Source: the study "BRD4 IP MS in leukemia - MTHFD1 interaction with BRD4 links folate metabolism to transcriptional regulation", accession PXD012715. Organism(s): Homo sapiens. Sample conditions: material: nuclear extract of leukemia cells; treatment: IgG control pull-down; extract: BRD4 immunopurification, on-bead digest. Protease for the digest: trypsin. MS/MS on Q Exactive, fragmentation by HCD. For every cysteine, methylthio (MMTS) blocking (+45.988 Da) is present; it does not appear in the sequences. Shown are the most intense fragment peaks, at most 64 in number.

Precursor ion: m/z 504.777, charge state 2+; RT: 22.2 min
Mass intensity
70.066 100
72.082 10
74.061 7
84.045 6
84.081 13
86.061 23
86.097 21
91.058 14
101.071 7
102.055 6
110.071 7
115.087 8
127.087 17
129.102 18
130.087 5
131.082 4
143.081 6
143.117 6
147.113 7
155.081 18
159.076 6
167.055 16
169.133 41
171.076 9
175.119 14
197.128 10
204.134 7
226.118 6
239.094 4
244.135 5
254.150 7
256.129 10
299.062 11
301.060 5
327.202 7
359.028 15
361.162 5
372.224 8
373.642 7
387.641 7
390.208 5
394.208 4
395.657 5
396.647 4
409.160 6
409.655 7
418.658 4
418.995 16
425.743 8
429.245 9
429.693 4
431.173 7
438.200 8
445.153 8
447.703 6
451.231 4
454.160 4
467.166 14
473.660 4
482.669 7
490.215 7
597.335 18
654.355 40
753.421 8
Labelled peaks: 147.113 -> y1 +K | 204.134 -> y2 +G | 372.224 -> y4 +PA | 429.245 -> y5 +G | 597.335 -> y7 +PA | 654.355 -> y8 +G | 753.421 -> y9 +V | 425.743 -> y10²⁺ +P | 159.076 -> b2 +TG | 256.129 -> b3 +P | 129.102 -> y1-H2O | 130.087 -> y1-NH3 | 394.208 -> b5-H2O | 74.061 -> a1 | 131.082 -> a2 | 226.118 -> int GPA | 254.150 -> int GPV | 451.231 -> int PAGPAG | 70.066 -> immonium P | 72.082 -> immonium V | 84.081 -> immonium K-NH3
Proposed peptides:
* TGPVGPAGPAGK (firm)
Mods: none | Molecular formula: C44H73N13O14 | Monoisotopic mass: 1007.5400 Da | Explained intensity: 42% | Protein match: Collagen alpha-2(XI) chain (COL11A2, P13942) | Position in protein: 1350-1361 | Taxon: Homo sapiens | Stretches of unproven order: T1-G2, P6-A7, P9-A10